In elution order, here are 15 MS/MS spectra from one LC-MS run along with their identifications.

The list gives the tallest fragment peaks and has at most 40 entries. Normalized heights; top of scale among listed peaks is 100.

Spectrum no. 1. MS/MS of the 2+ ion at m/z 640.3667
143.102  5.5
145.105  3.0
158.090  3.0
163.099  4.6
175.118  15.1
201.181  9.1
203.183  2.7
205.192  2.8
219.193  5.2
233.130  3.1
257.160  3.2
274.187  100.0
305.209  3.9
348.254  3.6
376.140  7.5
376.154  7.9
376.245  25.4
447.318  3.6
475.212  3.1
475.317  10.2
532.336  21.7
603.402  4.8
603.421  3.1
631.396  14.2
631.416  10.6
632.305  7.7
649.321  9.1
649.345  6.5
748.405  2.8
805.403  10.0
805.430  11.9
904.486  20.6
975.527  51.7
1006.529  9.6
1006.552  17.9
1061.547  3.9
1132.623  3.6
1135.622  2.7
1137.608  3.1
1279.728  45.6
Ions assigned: 175.118 y1, 274.187 y2, 649.321 y5, 748.405 y6, 805.430 y7, 904.486 y8, 376.245 b1, 475.317 b2, 532.336 b3, 631.416 b4, 1006.552 b7, 158.090 y1-NH3, 257.160 y2-NH3, 632.305 y5-NH3, 348.254 a1, 447.318 a2, 1279.728 parent
Possible identities:
* [iTRAQ8plex]-AVGVPYDVR (very high, 99%)
Chemical formula: C51[13C]7H94N15[15N]O16
Protein: NADH-quinone oxidoreductase subunit D (TEU_08445, A0A097QV46)
Organism: Thermococcus eurythermalis
Measured neutral mass: 1278.719 Da

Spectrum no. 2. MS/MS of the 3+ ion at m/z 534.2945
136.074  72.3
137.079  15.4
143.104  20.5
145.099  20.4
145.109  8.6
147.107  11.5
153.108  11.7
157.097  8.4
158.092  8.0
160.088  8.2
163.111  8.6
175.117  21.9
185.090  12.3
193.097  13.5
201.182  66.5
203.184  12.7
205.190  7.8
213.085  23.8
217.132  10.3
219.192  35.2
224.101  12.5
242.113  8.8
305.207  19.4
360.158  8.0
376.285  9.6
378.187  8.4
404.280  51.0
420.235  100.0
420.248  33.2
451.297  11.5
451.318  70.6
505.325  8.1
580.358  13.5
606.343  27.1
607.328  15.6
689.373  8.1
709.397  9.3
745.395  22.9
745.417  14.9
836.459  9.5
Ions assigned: 451.318 y1, 580.358 y2, 709.397 y3, 420.235 b1, 745.395 b4, 505.325 a2
Possible identities:
* [iTRAQ8plex]-DIPDFEEK[iTRAQ8plex] (very high, 98%)
Chemical formula: C58[13C]14H113N15[15N]2O23
Protein: Metal-dependent carboxypeptidase (TEU_02665, A0A097QS83)
Organism: Thermococcus eurythermalis
Measured neutral mass: 1599.862 Da

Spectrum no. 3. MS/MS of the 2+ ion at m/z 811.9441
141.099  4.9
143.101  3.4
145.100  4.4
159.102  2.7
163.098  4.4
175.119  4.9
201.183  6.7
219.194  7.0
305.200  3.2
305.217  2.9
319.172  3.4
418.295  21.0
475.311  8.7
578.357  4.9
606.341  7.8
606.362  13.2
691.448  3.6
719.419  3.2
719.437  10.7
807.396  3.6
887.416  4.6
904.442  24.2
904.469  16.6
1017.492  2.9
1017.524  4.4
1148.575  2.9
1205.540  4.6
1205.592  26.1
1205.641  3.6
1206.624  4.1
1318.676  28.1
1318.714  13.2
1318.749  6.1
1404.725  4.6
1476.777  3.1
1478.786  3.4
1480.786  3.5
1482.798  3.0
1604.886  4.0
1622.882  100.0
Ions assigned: 175.119 y1, 807.396 y8, 904.442 y9, 1017.524 y10, 1148.575 y11, 1205.592 y12, 418.295 b1, 475.311 b2, 606.362 b3, 719.437 b4, 887.416 y9-NH3, 578.357 a3, 691.448 a4, 1622.882 parent
Possible identities:
* [iTRAQ8plex]-LGMIPSGSTQTAR (very high, 99%)
Chemical formula: C61[13C]7H119N20[15N]O22S
Protein: Peroxiredoxin (TEU_09150, A0A097QVH8)
Organism: Thermococcus eurythermalis
Measured neutral mass: 1621.874 Da

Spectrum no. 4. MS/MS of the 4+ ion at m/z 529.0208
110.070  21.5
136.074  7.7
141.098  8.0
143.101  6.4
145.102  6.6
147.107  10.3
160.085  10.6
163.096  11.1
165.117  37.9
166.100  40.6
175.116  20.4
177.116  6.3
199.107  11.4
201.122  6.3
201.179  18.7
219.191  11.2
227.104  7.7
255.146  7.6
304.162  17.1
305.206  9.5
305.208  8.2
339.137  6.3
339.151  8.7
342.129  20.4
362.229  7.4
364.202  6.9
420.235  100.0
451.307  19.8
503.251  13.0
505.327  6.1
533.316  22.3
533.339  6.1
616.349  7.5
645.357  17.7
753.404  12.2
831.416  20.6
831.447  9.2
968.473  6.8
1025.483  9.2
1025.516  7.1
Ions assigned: 175.116 y1, 304.162 y2, 645.357 y5, 831.416 y7, 968.473 y8, 1025.516 y9, 420.235 b1, 533.316 b2, 616.349 b3-H2O, 505.327 a2, 199.107 TP internal, 342.129 PED internal, 110.070 immonium H
Possible identities:
* [iTRAQ8plex]-DLTPEDLGHADLVEER (very high, 99%)
Chemical formula: C83[13C]7H145N24[15N]O33
Protein: Thermosome subunit (TEU_07875, A0A097QUV3)
Organism: Thermococcus eurythermalis
Measured neutral mass: 2112.054 Da

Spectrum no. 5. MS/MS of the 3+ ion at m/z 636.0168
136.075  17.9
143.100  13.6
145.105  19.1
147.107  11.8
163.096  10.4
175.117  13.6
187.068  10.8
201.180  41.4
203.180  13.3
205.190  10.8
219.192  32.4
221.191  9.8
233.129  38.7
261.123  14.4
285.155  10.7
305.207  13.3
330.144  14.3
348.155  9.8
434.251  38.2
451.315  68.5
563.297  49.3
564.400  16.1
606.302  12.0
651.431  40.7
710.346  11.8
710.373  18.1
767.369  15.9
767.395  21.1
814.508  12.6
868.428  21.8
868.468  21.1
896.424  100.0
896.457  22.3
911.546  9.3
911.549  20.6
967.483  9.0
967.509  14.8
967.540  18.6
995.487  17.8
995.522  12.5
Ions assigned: 451.315 y1, 564.400 y2, 651.431 y3, 814.508 y4, 911.549 y5, 434.251 b1, 563.297 b2, 710.373 b3, 767.395 b4, 896.424 b5, 995.487 b6, 868.428 a5, 187.068 GE internal, 233.129 PY-CO internal, 261.123 PY internal, 330.144 PYS-H2O internal, 348.155 PYS internal, 136.075 immonium Y
Possible identities:
* [iTRAQ8plex]-EEFGEVPYSLK[iTRAQ8plex] (very high, 99%)
Chemical formula: C74[13C]14H136N18[15N]2O26
Protein: DUF2110 domain-containing protein (TEU_01640, A0A097QRR4)
Organism: Thermococcus eurythermalis
Measured neutral mass: 1905.029 Da

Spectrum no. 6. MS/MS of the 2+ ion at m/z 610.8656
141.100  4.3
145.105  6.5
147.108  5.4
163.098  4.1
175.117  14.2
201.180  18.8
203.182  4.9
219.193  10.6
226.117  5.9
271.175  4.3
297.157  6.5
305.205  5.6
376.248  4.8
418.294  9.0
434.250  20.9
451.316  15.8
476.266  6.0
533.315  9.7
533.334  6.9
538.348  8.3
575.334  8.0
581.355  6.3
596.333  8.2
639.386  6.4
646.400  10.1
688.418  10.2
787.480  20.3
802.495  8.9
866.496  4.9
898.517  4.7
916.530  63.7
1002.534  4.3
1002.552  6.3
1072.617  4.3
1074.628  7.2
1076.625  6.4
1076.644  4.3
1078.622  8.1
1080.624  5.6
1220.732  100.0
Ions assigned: 175.117 y1, 476.266 y4, 575.334 y5, 688.418 y6, 787.480 y7, 434.250 b1, 533.315 b2, 646.400 b3, 802.495 b5, 271.175 y2-NH3, 1220.732 parent
Possible identities:
* [iTRAQ8plex]-EVIVGMIR (very high, 99%)
Chemical formula: C47[13C]7H97N14[15N]O14S
Protein: acetate--CoA ligase (ADP-forming) (TEU_06730, A0A097QU78)
Organism: Thermococcus eurythermalis
Measured neutral mass: 1219.717 Da

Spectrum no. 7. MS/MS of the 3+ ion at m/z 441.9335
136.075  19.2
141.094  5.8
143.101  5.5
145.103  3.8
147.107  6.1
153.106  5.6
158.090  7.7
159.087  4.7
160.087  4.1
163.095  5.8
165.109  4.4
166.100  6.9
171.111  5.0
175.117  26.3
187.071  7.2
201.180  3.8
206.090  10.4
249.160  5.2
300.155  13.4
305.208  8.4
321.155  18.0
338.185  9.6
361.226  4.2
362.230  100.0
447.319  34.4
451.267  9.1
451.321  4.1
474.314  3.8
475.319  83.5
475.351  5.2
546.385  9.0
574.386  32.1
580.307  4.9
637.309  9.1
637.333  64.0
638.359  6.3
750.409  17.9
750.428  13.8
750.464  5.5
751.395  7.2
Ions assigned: 175.117 y1, 338.185 y2, 451.267 y3, 580.307 y4, 637.333 y5, 750.409 y6, 362.230 b1, 475.319 b2, 574.386 b3, 158.090 y1-NH3, 321.155 y2-NH3, 447.319 a2, 546.385 a3, 171.111 LG internal, 187.071 GE internal, 300.155 LGE internal, 136.075 immonium Y
Possible identities:
* [iTRAQ8plex]-GIVLGELYR (very high, 99%)
Chemical formula: C54[13C]7H102N15[15N]O16
Protein: CRISPR-associated protein (TEU_10790, A0A097QWC8)
Organism: Thermococcus eurythermalis
Measured neutral mass: 1322.779 Da

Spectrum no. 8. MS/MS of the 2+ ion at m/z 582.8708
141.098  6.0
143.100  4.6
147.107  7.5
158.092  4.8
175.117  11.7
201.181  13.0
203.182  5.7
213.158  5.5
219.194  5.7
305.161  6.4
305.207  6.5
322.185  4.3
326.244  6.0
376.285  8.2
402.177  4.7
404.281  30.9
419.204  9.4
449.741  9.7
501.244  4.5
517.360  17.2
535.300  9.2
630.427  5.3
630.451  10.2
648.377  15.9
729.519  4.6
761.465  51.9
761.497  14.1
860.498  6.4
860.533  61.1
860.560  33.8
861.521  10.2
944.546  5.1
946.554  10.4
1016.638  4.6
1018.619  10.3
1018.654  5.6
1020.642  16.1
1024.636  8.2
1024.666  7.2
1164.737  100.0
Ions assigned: 175.117 y1, 322.185 y2, 535.300 y4, 648.377 y5, 761.465 y6, 404.281 b1, 517.360 b2, 630.451 b3, 729.519 b4, 158.092 y1-NH3, 305.161 y2-NH3, 419.204 y3-NH3, 376.285 a1, 1164.737 parent, 326.244 LLV internal
Possible identities:
* [iTRAQ8plex]-VLLVNFR (very high, 99%)
Chemical formula: C48[13C]7H93N14[15N]O12
Protein: 4-vinyl reductase 4VR domain-containing protein (TEU_09060, A0A097QVG4)
Organism: Thermococcus eurythermalis
Measured neutral mass: 1163.727 Da

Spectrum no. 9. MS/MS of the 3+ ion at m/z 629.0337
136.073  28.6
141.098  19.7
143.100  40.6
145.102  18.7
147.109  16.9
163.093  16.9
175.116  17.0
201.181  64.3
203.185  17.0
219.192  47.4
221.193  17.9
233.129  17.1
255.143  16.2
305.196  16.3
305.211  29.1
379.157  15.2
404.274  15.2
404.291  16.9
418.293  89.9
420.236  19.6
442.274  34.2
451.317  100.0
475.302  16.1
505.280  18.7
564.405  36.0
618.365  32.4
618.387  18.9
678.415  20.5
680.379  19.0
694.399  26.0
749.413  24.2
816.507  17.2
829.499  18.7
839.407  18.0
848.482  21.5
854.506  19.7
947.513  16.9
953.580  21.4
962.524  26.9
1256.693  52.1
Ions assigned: 451.317 y1, 564.405 y2, 749.413 b4, 848.482 b5, 962.524 b6, 136.073 immonium Y, 305.211 intact tag
Possible identities:
* [iTRAQ8plex]-EALMVNPYVLK[iTRAQ8plex] (high, 90%)
Chemical formula: C73[13C]14H145N19[15N]2O22S
Protein: Pyruvate carboxylase (TEU_10030, A0A097QVY0)
Organism: Thermococcus eurythermalis
Measured neutral mass: 1884.079 Da

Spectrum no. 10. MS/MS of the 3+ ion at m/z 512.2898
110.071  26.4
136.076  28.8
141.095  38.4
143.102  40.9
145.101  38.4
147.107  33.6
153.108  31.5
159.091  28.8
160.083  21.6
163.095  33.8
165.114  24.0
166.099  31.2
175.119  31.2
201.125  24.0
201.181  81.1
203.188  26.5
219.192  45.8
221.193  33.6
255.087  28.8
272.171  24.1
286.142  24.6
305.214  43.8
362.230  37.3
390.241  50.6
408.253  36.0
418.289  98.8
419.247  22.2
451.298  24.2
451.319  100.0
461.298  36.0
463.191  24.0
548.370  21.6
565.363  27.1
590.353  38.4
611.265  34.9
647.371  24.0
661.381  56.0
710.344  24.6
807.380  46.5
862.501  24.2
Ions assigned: 175.119 y1, 362.230 b1, 461.298 b2, 590.353 b3, 661.381 b4, 305.214 intact tag
Possible identities:
* [iTRAQ8plex]-GVEAVEGMLVAR (high, 90%)
Chemical formula: C59[13C]7H115N18[15N]O20S
Protein: Nucleotidyltransferase (TEU_09165, A0A097QVI8)
Organism: Thermococcus eurythermalis
Measured neutral mass: 1533.848 Da

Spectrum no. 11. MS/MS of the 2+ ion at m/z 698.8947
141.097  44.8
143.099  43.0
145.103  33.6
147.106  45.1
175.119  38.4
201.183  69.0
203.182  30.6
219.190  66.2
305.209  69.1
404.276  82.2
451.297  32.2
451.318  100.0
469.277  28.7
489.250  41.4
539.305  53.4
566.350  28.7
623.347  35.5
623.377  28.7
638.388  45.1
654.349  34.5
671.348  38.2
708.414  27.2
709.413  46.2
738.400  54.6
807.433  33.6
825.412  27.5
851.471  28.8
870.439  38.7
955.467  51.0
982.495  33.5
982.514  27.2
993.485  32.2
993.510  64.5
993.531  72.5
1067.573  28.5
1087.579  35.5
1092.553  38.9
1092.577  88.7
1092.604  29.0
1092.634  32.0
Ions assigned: 175.119 y1, 807.433 y7, 993.510 y8, 404.276 b1, 489.250 y4-NH3
Possible identities:
* [iTRAQ8plex]-VWSLTPSFR (high, 90%)
Chemical formula: C59[13C]7H101N16[15N]O16
Protein: Asparagine--tRNA ligase (asnS, A0A097QV17)
Organism: Thermococcus eurythermalis
Measured neutral mass: 1395.775 Da

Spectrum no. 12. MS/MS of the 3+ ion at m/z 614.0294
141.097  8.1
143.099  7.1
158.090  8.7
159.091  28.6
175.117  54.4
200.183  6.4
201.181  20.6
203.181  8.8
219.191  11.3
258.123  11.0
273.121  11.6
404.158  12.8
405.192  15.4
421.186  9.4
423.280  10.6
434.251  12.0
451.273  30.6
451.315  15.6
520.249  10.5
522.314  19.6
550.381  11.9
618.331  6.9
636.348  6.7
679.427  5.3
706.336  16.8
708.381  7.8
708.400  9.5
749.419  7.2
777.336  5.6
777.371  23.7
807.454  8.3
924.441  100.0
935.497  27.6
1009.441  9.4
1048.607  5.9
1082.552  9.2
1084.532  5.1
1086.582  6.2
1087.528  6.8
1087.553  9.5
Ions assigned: 451.315 y1, 550.381 y2, 679.427 y3, 434.251 b1, 636.348 b3, 749.419 b4, 935.497 b6, 618.331 b3-H2O
Possible identities:
* [iTRAQ8plex]-ETTIGELLEVK[iTRAQ8plex] (high, 90%)
Chemical formula: C68[13C]14H142N18[15N]2O26
Protein: Uncharacterized protein (TEU_09970, A0A097QVX4)
Organism: Thermococcus eurythermalis
Measured neutral mass: 1839.066 Da

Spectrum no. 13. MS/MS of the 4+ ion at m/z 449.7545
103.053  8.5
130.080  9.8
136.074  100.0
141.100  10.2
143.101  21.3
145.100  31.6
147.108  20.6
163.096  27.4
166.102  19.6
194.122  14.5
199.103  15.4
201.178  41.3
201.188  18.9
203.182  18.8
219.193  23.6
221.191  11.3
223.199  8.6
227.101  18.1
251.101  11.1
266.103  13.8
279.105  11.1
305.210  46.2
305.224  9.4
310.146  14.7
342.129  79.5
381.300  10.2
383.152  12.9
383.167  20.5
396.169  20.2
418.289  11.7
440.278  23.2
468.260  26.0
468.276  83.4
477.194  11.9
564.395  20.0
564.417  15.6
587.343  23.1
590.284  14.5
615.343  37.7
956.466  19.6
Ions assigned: 564.395 y2, 468.276 b1, 615.343 b2, 956.466 b5, 440.278 a1, 587.343 a2, 342.129 PED internal, 136.074 immonium Y, 305.210 intact tag
Possible identities:
* [iTRAQ8plex]-YFPEDYLLK[iTRAQ8plex] (very high, 99%)
Chemical formula: C73[13C]14H130N16[15N]2O22
Protein: Uncharacterized protein (TEU_11310, A0A097QWL5)
Organism: Thermococcus eurythermalis
Measured neutral mass: 1794.989 Da

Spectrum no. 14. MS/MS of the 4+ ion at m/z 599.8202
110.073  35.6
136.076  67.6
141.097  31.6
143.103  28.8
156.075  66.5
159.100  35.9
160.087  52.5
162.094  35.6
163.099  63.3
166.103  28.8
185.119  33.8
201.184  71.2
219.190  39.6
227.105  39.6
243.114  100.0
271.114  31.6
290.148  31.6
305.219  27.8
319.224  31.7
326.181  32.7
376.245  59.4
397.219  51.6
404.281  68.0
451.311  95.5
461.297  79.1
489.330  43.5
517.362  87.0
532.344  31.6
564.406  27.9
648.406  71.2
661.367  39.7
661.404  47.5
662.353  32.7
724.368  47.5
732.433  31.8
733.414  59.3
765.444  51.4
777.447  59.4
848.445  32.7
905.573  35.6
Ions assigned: 290.148 y2, 724.368 y12(2+), 376.245 b1, 489.330 b2, 765.444 b4
Possible identities:
* [iTRAQ8plex]-AIFEALPVDVTFIDRDDR (high, 90%)
Chemical formula: C101[13C]7H170N27[15N]O33
Protein: Diguanylate cyclase (TEU_08370, A0A097QV52)
Organism: Thermococcus eurythermalis
Measured neutral mass: 2395.252 Da

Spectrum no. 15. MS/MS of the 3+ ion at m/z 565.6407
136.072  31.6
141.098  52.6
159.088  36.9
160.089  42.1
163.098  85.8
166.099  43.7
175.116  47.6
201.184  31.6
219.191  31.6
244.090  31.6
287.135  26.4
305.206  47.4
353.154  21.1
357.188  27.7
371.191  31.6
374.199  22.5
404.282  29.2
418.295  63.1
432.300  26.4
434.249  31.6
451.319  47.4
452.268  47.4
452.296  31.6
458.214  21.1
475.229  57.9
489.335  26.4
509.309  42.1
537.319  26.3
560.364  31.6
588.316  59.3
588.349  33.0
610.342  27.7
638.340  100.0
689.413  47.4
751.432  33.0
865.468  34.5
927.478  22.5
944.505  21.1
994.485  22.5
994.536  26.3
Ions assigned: 175.116 y1, 588.316 y4, 944.505 y7, 509.309 b2, 638.340 b3, 751.432 b4, 865.468 b5, 458.214 y3-NH3, 927.478 y7-NH3, 610.342 a3
Possible identities:
* [iTRAQ8plex]-FGEINEILWNR (very high, 99%)
Chemical formula: C71[13C]7H119N20[15N]O21
Protein: Formate dehydrogenase (TEU_06130, A0A097QTY6)
Organism: Thermococcus eurythermalis
Measured neutral mass: 1693.900 Da

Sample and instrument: Sample organism: Thermococcus eurythermalis. Quantitative proteomics of the hyperthermophilic, piezophilic archaeon Thermococcus eurythermalis A501 under extreme stresses, here high hydrostatic pressure. Cells grown at 40 MPa (at 85°C and 95°C) were compared with the optimal condition (85°C, pH 7, 2.3% NaCl, 10 MPa), using quadruplicate cultures and 8-plex iTRAQ labelling. The sample: strain: A501; material: cells; medium: Thermococcales rich medium; genome: CP008887-CP008888. Digestion was done with trypsin. MS/MS acquired on TripleTOF 5600.